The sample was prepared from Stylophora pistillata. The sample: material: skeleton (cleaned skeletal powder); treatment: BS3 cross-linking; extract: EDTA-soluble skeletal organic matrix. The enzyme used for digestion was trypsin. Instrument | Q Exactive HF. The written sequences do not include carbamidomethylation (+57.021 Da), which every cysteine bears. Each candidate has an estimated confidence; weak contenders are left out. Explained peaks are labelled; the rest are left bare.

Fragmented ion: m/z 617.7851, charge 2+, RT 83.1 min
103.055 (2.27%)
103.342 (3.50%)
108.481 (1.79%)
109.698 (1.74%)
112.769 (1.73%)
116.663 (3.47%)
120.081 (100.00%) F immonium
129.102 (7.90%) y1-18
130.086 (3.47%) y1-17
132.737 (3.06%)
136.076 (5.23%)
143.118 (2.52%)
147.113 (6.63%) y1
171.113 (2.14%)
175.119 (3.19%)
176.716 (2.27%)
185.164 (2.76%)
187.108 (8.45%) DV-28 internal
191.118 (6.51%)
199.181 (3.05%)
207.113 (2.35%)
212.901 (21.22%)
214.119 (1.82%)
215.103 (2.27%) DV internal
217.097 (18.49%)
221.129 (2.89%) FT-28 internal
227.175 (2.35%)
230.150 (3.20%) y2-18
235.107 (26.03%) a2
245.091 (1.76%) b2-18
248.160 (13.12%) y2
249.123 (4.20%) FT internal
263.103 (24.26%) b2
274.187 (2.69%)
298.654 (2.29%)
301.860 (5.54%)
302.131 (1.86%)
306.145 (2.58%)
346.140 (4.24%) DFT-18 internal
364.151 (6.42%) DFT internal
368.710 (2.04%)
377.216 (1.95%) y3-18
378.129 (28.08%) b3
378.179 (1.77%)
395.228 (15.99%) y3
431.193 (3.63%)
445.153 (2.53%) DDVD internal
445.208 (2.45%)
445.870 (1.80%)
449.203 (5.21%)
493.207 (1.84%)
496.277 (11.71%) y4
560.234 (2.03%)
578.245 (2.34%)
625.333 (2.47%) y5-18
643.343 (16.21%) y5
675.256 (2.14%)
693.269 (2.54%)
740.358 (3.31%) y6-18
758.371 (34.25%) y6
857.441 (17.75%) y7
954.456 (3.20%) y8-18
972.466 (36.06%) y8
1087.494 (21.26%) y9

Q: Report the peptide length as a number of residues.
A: Its length is 10 residues.

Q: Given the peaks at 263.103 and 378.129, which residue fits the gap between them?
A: They sit 115.026 apart, and that matches aspartate (D) (residue mass 115.027).

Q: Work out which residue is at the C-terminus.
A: Lysine (K)

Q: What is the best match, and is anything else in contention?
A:
1. FDDVDFTFTK - 0.99

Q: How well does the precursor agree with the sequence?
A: Calculated m/z 617.7850 implies an error of +0.2 ppm.